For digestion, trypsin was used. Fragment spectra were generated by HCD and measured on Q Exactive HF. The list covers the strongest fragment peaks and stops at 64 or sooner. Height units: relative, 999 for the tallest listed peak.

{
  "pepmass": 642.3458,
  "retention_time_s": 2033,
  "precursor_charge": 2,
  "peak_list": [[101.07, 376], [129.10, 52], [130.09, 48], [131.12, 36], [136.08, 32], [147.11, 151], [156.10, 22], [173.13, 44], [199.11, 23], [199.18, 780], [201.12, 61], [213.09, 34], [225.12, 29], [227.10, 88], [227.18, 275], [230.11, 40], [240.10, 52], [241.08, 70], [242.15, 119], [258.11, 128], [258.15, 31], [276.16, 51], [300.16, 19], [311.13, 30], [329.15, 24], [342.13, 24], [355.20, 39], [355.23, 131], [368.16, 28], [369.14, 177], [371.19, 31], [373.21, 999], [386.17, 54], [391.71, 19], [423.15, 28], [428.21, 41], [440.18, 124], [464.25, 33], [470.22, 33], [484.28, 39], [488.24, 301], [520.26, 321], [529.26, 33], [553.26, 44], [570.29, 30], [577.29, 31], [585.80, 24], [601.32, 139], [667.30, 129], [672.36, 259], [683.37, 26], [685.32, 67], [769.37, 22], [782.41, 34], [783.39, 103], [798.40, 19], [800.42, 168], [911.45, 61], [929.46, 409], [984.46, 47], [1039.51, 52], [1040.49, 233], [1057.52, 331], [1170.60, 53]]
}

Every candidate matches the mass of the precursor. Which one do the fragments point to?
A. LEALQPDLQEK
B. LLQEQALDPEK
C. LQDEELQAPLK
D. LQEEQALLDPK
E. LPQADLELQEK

LLQEQALDPEK, option B. Count the b and y ions that match: 4 for A, 16 for B, 5 for C, 5 for D and 4 for E.

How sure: 99%
Annotated peaks:
101.07 immonium Q
129.10 y1-H2O
130.09 y1-NH3
147.11 y1
199.11 int. PE-CO
199.18 a2
213.09 int. DP
227.10 int. PE
227.18 b2
230.11 int. QE-CO
240.10 int. QE-H2O
242.15 int. LQ
258.11 int. QE
258.15 y2-H2O
276.16 y2
300.16 int. ALD
311.13 int. EQA-H2O
329.15 int. EQA
342.13 int. DPE
355.20 y3-H2O
355.23 b3
368.16 int. QEQ-H2O
371.19 int. LQE
373.21 y3
386.17 int. QEQ
391.71 y7-H2O++
428.21 int. QALD
470.22 y4-H2O
484.28 b4
488.24 y4
520.26 y9-H2O++
529.26 y9++
577.29 y10-NH3++
585.80 y10++
601.32 y5
672.36 y6
683.37 b6
782.41 y7-H2O
783.39 y7-NH3
800.42 y7
911.45 y8-H2O
929.46 y8
1039.51 y9-H2O
1040.49 y9-NH3
1057.52 y9
1170.60 y10